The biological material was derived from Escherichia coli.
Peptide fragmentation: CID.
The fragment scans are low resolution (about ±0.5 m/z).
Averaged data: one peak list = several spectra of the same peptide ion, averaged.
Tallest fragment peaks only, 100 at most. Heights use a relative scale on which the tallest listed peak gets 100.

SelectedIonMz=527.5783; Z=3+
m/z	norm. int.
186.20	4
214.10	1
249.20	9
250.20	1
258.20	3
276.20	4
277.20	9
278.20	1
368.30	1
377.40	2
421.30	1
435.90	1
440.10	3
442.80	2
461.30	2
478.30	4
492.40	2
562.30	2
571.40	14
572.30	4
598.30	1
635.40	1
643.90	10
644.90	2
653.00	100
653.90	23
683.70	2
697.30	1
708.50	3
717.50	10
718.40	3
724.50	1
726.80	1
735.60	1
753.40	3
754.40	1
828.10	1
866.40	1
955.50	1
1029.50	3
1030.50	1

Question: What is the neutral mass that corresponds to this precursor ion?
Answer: M = (m/z − 1.00728) × 3 = 1579.713 Da.

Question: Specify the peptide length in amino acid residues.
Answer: 12 residues.

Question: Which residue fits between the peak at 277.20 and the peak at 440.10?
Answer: Gap of 162.90 observed, consistent with residue mass 163.06 for tyrosine (Y).

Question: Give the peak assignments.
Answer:
m/z 249.20: a2
m/z 258.20: y2-H2O
m/z 276.20: y2
m/z 277.20: b2
m/z 377.40: y6++
m/z 440.10: b3
m/z 442.80: y7++
m/z 478.30: y8++
m/z 562.30: y9-H2O++
m/z 571.40: y9++
m/z 643.90: y10-H2O++
m/z 653.00: y10++
m/z 708.50: y11-H2O++
m/z 717.50: y11++
m/z 753.40: y6
m/z 754.40: y6 iso1
m/z 955.50: y8

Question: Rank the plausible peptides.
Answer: FEYWAMPHKDEK (secure)

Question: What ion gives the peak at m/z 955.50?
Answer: m/z 955.50: y8, the last 8 residues (AMPHKDEK), charge 1+.

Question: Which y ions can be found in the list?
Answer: y2, y6, y7, y8, y9, y10 and y11.

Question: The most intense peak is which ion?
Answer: The peak at m/z 653.00 comes from y10++, that is, the last 10 residues (YWAMPHKDEK), charge 2+.